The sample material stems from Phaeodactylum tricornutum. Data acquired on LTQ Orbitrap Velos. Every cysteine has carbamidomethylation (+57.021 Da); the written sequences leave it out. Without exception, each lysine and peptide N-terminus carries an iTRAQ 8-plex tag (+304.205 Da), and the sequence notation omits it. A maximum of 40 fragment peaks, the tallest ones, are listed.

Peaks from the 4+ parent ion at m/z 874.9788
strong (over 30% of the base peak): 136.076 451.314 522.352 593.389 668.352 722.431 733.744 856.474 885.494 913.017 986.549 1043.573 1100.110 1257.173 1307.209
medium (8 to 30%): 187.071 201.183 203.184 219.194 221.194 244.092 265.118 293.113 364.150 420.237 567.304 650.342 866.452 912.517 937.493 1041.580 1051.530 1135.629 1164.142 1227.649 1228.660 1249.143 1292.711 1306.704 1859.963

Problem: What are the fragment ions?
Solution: [(136.076, "immonium Y"), (187.071, "int GE"), (244.092, "int GEG"), (265.118, "int YE-CO"), (293.113, "int YE"), (364.150, "int YEA"), (420.237, "b1"), (451.314, "y1"), (522.352, "y2"), (567.304, "b2"), (593.389, "y3"), (650.342, "b3-H2O"), (668.352, "b3"), (722.431, "y4"), (856.474, "b10++"), (866.452, "b5"), (885.494, "y5"), (913.017, "b11++"), (937.493, "b6"), (986.549, "b12++"), (1041.580, "y7"), (1043.573, "b13++"), (1051.530, "b7"), (1100.110, "b14++"), (1135.629, "b15++"), (1164.142, "b16++"), (1227.649, "y9"), (1228.660, "b17++"), (1257.173, "b18++"), (1306.704, "b19++"), (1307.209, "y19-H2O++")]

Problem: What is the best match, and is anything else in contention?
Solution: DFTPTANIDKLFNIAGEGVYEAAK
How sure: 99%
Other possibilities: nothing close

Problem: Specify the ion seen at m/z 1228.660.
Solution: m/z 1228.660 represents b17++, namely the first 17 residues (DFTPTANIDKLFNIAGE), charge 2+.

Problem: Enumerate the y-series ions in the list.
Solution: y1, y2, y3, y4, y5, y7 and y9.

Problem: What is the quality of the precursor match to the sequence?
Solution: Error in ppm: -4.5 (calculated m/z 874.9827).